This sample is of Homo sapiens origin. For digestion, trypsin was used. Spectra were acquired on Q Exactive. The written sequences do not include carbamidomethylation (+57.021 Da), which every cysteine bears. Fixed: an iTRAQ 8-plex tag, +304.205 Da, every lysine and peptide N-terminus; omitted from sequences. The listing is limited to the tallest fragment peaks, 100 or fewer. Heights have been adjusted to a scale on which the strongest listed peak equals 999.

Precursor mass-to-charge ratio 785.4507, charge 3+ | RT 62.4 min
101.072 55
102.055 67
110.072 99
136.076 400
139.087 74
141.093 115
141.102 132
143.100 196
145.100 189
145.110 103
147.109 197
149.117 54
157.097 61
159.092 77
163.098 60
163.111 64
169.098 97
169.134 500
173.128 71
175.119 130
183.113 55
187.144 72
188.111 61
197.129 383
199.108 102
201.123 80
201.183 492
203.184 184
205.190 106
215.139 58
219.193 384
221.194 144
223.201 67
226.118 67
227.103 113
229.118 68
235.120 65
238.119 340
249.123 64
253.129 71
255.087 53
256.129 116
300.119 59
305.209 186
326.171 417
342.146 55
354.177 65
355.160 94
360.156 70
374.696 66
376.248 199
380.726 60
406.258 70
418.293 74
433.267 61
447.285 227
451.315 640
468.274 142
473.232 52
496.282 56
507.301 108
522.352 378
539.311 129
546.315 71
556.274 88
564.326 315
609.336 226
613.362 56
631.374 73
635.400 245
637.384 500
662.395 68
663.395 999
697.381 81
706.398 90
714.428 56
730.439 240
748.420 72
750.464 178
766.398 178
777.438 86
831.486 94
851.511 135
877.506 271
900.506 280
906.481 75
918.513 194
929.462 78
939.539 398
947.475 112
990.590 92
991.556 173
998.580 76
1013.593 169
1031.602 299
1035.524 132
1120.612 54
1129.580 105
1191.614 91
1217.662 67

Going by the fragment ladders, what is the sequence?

Converting the precursor at m/z 785.4507 (3+) to neutral mass gives 2353.330 Da.

y series, reading in from the C-terminus, initial value water plus a proton (19.018):
y1 451.315: +432.297 = K(+304.21)
y2 522.352: +71.037 = A
y3 637.384: +115.032 = D
y4 750.464: +113.080 = L/I
y5 851.511: +101.047 = T
y6 998.580: +147.069 = F
Last y -> MH+ (whole peptide): 1355.76 = residues not identified by this step

Beginning at a proton (1.007), read the b ions from the N-terminus:
b1 406.258: +405.251 = T with the terminal +304.21
b2 507.301: +101.043 = T
b3 564.326: +57.025 = G
b4 663.395: +99.069 = V
b6 831.486: +168.091 = perhaps A + P (order unknown)
b7 918.513: +87.027 = S
b8 1031.602: +113.089 = L/I

The complement of y 998.580 lies 325.16 from b 1031.602: residues not identified by this step

The steps fix TTGV[168.091]SL[325.16]FTLDAK, where a mass stands for residues that they leave open. Mass does not tell L from I, so L stands for either.

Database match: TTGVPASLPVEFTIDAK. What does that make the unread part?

PA accounts for the 168.091 gap (calc. 168.090).
PVE accounts for the 325.16 gap (calc. 325.164).
Total: 2353.335 Da calculated, 2353.330 Da from the precursor.

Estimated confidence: 0.99
Peaks accounted for:
| m/z | ion |
|---|---|
| 102.055 | imm E |
| 238.119 | internal PAS-H2O |
| 256.129 | internal PAS |
| 305.209 | whole tag |
| 326.171 | internal PVE |
| 406.258 | b1+ |
| 451.315 | y1+ |
| 507.301 | b2+ |
| 522.352 | y2+ |
| 546.315 | b3-H2O+ |
| 564.326 | b3+ |
| 635.400 | a4+ |
| 637.384 | y3+ |
| 663.395 | b4+ |
| 750.464 | y4+ |
| 831.486 | b6+ |
| 851.511 | y5+ |
| 900.506 | b7-H2O+ |
| 918.513 | b7+ |
| 998.580 | y6+ |
| 1013.593 | b8-H2O+ |
| 1031.602 | b8+ |